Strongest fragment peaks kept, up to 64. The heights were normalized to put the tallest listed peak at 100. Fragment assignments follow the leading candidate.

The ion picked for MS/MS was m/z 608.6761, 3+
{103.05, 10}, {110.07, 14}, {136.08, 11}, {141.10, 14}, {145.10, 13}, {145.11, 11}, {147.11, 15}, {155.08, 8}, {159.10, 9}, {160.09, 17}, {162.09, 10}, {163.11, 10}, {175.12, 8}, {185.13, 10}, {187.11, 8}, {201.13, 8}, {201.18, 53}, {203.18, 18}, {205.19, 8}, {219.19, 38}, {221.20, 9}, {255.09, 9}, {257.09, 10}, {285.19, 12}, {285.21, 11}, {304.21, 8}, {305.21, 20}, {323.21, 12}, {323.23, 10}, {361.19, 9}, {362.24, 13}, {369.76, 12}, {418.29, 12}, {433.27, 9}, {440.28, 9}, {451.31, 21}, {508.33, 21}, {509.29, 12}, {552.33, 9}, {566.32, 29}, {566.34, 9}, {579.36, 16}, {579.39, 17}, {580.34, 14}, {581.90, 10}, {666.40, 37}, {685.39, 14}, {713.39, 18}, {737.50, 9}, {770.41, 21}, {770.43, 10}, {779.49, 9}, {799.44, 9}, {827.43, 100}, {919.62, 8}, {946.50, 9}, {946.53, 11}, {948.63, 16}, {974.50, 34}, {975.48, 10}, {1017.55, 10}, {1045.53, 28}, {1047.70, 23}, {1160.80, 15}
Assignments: 305.21 cleaved tag | 362.24 b1 | 451.31 y1 | 508.33 y2 | 509.29 b2 | 566.32 b3 | 579.39 y3 | 666.40 y4 | 685.39 a4 | 713.39 b4 | 770.41 b5 | 779.49 y5 | 827.43 b6 | 946.50 a7 | 974.50 b7 | 1017.55 a8 | 1045.53 b8
Sequence: [+304.2054]-GFGFGGFAISAGK[+304.2054] 0.99
Modifications: an iTRAQ 8-plex tag on the N-terminus and an iTRAQ 8-plex tag on K13 | Chemical formula: C72[13C]14H130N20[15N]2O21 | Calculated mass: 1823.0191 Da | Error: -6.9 ppm | Bond coverage: 12 of 12 | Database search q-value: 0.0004 | Source protein: ATP-dependent RNA helicase DDX42 (Ddx42, Q810A7) | Position in protein: 13-25 | Precursor neutral mass: 1823.006 Da | Order not shown by the fragments: none

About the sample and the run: Organism of origin: Mus musculus. The sample: material: cultured fibroblast cells; time: 24 h treatment; medium: DMEM with 10% fetal bovine serum; mixed in run: normal NIH-3T3 and Ras-transformed NIH-3T3 cells treated with vehicle (DMSO), geldanamycin, PU-H71 or pochoxime A. The sample was digested using trypsin. Instrument of acquisition: TripleTOF 5600.